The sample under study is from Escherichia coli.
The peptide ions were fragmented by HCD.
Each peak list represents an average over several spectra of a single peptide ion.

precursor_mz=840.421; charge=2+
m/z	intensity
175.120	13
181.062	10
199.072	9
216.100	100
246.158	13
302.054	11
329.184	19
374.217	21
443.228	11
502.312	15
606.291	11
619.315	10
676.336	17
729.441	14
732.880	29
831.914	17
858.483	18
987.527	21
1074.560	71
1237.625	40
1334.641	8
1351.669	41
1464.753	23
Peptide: SQLNYSEENLKQAR, confident
Formula: C70H114N22O26; Theoretical neutral mass: 1678.8275 Da; Matched intensity: 96%; Backbone bonds with an ion: 11 of 13
Fragment annotation: 175.120 [y1]; 199.072 [b2-NH3]; 216.100 [b2]; 246.158 [y2]; 329.184 [b3]; 374.217 [y3]; 443.228 [b4]; 502.312 [y4]; 606.291 [b5]; 619.315 [y10^2]; 676.336 [y11^2]; 729.441 [y6]; 732.880 [y12^2]; 831.914 [p-NH3^2]; 858.483 [y7]; 987.527 [y8]; 1074.560 [y9]; 1237.625 [y10]; 1334.641 [y11-NH3]; 1351.669 [y11]; 1464.753 [y12]